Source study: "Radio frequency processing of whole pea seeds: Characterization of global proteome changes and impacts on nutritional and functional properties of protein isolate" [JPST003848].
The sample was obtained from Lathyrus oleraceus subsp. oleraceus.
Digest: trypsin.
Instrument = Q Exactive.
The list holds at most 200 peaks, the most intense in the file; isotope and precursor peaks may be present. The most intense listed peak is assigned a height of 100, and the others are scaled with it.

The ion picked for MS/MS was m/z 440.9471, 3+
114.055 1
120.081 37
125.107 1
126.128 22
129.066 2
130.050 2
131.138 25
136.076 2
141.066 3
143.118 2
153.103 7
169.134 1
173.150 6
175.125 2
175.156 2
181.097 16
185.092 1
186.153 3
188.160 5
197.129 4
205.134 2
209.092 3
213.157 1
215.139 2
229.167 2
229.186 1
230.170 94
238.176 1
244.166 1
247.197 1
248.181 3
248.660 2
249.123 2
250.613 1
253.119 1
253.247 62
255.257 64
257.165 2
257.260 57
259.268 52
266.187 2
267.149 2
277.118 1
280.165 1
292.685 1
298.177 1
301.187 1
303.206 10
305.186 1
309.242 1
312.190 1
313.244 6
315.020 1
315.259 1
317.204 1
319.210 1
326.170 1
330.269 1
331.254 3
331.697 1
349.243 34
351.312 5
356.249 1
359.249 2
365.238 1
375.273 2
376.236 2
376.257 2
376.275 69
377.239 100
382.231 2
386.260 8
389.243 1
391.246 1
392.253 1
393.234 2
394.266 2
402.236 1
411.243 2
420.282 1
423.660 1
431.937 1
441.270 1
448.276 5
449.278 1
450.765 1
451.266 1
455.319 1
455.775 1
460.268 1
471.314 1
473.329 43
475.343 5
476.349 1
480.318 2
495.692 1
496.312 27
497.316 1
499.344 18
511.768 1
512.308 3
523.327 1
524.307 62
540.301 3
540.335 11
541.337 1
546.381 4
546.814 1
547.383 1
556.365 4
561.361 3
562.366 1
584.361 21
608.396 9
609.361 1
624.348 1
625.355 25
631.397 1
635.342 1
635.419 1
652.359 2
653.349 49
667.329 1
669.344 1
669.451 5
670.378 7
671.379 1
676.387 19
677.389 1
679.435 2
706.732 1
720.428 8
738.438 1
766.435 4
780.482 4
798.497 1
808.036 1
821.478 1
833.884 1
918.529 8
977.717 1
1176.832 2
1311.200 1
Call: [+229.1629]-FALDVAVK[+229.1629] - 99%
Formula: C57[13C]8H107N11[15N]2O15; Monoisotopic mass: 1319.8219 Da; Bonds covered: 7 of 7; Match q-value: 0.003; Residues the ladder does not order: none
Assignments: {"120.081": "Imm-F", "126.128": "reporter", "131.138": "reporter", "230.170": "intact tag", "238.176": "y2^2+", "349.243": "a1", "359.249": "y1-NH3", "376.275": "y1", "377.239": "b1", "420.282": "a2", "448.276": "b2", "449.278": "b2 isotope", "475.343": "y2", "476.349": "y2 isotope", "546.381": "y3", "547.383": "y3 isotope", "561.361": "b3", "562.366": "b3 isotope", "676.387": "b4", "677.389": "b4 isotope"}